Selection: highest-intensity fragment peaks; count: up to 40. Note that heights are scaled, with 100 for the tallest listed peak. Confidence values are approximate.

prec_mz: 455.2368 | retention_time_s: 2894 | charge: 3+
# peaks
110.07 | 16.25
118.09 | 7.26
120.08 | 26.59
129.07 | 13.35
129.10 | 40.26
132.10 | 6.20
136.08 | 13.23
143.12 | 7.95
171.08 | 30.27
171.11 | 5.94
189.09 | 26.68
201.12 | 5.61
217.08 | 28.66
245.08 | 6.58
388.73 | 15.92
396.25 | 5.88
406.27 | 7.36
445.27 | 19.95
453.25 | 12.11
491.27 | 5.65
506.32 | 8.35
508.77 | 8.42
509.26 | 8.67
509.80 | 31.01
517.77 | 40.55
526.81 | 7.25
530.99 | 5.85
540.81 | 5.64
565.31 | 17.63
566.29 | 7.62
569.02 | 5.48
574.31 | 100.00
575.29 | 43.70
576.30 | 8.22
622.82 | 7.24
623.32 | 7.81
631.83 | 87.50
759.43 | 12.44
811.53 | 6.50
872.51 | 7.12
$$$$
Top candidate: TDEEINRFARL - firm
Modified residues: none; Molecular formula: C58H94N18O20; Calculated monoisotopic mass: 1362.6892 Da; Mass error: -0.4 ppm; Protein: C-1-tetrahydrofolate synthase, cytoplasmic (MTHFD1, P11586); Position in protein: 511-521
Assignments: 132.10 is y1 | 388.73 is y6^2+ | 445.27 is y7^2+ | 509.80 is y8^2+ | 574.31 is y9^2+ | 631.83 is y10^2+ | 217.08 is b2 | 759.43 is y6-17 | 872.51 is y7-17 | 565.31 is y9-18^2+ | 622.82 is y10-18^2+ | 623.32 is y10-17^2+ | 189.09 is a2 | 245.08 is internal-DE | 120.08 is imm. F

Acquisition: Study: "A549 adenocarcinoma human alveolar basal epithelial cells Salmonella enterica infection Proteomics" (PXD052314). The study's record names Escherichia coli and Homo sapiens. Conditions of this sample: strain: A549; material: cells. The peptides went into the measurement without being digested by a protease. Recorded with HCD fragmentation (instrument: Orbitrap Exploris 480).